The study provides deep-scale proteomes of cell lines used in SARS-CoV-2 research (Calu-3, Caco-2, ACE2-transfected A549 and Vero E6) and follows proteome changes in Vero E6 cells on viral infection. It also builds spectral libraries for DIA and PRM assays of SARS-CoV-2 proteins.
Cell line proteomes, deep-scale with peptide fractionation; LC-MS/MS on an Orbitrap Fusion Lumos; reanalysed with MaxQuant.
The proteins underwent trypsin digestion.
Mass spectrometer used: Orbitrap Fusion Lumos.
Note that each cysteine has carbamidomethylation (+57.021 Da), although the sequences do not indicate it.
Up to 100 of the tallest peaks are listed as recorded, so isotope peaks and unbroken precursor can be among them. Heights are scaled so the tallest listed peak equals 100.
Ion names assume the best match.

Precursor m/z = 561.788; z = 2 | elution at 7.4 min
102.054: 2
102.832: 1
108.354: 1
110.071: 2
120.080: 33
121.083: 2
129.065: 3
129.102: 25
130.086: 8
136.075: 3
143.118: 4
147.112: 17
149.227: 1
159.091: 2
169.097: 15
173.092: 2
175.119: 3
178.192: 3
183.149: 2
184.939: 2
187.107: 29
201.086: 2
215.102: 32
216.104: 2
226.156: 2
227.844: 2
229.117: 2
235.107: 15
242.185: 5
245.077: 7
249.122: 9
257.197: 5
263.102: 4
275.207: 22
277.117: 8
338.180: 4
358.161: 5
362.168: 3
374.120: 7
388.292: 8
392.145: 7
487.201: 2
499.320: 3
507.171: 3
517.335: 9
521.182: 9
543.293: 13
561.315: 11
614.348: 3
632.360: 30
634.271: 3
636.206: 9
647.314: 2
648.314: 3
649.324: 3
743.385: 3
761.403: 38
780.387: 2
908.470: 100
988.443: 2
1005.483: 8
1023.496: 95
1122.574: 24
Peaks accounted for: 147.11 is y1 | 275.21 is y2 | 388.29 is y3 | 517.34 is y4 | 632.36 is y5 | 761.40 is y6 | 908.47 is y7 | 1023.50 is y8 | 215.10 is b2 | 362.17 is b3 | 129.10 is y1-H2O | 130.09 is y1-NH3 | 257.20 is y2-H2O | 499.32 is y4-H2O | 614.35 is y5-H2O | 743.39 is y6-H2O | 1005.48 is y8-H2O | 187.11 is a2 | 235.11 is DF-CO internal | 242.19 is IK internal | 245.08 is ED internal | 249.12 is FE-CO internal | 263.10 is DF internal | 277.12 is FE internal | 358.16 is DEI internal | 374.12 is EDE internal | 392.15 is DFE internal | 487.20 is EDEI internal | 507.17 is DFED internal | 102.05 is imm(E) | 120.08 is imm(F) | 121.08 is imm(F) iso1 | 216.10 is b2 iso1
Putative IDs: {"VDFEDEIKK": "confident, 99%"}
Modified residues: none | Elemental formula: C50H79N11O18 | Measured neutral mass: 1121.561 Da | Stretches of unproven order: none